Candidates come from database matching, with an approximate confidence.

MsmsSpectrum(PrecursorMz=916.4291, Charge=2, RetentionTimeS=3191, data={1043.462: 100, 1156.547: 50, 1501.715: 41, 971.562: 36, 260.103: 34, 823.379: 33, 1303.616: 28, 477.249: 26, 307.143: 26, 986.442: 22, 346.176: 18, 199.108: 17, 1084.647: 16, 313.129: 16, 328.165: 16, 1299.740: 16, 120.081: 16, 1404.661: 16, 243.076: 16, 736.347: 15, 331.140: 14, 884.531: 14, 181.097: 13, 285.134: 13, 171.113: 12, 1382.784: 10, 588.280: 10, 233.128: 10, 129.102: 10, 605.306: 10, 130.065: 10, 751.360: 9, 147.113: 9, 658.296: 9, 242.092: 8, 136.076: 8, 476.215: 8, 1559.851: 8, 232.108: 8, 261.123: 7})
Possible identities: {"GW[Oxidation]APTFLGYSMQGLC[Carbamidomethyl]K": "moderate, 75%"}
Peak identities: y1 147.113, y2 307.143, y4 477.249, y5 605.306, y6 736.347, y7 823.379, y8 986.442, y9 1043.462, y10 1156.547, y11 1303.616, y12 1404.661, y13 1501.715, y13++ 751.360, b2 260.103, b3 331.140, y1-H2O 129.102, y5-NH3 588.280, b2-H2O 242.092, b3-H2O 313.129, b6-H2O 658.296, a2 232.108, int(LG) 171.113, int(PT-H2O) 181.097, int(PT) 199.108, int(PTF-H2O) 328.165, int(PTF) 346.176, F immonium 120.081, Y immonium 136.076

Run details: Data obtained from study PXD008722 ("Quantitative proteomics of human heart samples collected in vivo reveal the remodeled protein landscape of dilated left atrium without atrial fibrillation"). The sample was taken from Homo sapiens. Sample details: material: right atrium biopsy; clinical group: mitral valve regurgitation; fraction: 6. Proteins were cut into peptides with trypsin. MS instrument: Q Exactive | fragmentation: HCD.